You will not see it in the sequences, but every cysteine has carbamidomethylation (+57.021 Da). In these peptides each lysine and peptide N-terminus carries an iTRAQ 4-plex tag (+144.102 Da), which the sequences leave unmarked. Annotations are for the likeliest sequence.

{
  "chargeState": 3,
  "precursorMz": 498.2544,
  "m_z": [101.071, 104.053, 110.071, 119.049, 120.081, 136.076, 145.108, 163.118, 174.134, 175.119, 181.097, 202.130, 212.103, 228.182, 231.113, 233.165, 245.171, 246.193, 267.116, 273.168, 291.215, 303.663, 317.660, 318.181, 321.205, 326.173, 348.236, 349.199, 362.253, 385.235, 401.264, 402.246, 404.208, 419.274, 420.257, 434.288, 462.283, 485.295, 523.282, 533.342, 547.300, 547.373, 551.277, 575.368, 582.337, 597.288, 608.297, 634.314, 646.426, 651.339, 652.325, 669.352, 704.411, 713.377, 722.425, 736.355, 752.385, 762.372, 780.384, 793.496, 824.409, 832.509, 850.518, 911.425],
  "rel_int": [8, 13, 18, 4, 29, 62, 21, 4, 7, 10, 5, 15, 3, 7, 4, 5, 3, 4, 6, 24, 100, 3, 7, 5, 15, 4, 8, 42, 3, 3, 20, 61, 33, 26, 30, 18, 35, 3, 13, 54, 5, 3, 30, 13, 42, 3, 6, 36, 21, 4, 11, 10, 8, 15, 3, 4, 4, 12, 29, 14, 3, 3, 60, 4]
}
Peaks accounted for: 291.215 y1 +K; 419.274 y2 +Q; 582.337 y3 +Y; 713.377 y4 +M; 273.168 b1 +Q; 404.208 b2 +M; 551.277 b3 +F; 652.325 b4 +T; 780.384 b5 +Q; 911.425 b6 +M; 401.264 y2-H2O; 402.246 y2-NH3; 824.409 y5-NH3; 634.314 b4-H2O; 762.372 b5-H2O; 245.171 a1; 523.282 a3; 752.385 a5; 101.071 immonium Q; 104.053 immonium M; 120.081 immonium F; 136.076 immonium Y; 145.108 whole tag
Call: QMFTQMYQK
Confidence: 99%
Alternatives: none
Modifications: only the fixed ones
Molecular formula: C61[13C]6H105N15[15N]2O17S2
Calculated monoisotopic mass: 1491.7458 Da
Precursor mass error: -2.9 ppm
Share of listed intensity explained: 55%
Bond coverage: 8 of 8
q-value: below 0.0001

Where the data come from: The sample analysed here came from Mus musculus. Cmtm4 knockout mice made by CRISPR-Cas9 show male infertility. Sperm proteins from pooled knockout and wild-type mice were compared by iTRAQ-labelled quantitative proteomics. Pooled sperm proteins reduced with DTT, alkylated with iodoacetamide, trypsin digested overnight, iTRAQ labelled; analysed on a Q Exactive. Sample details: material: sperm; itraq mix: Cmtm4 knockout and wild type. The enzyme used for digestion was trypsin. Acquisition instrument: Q Exactive.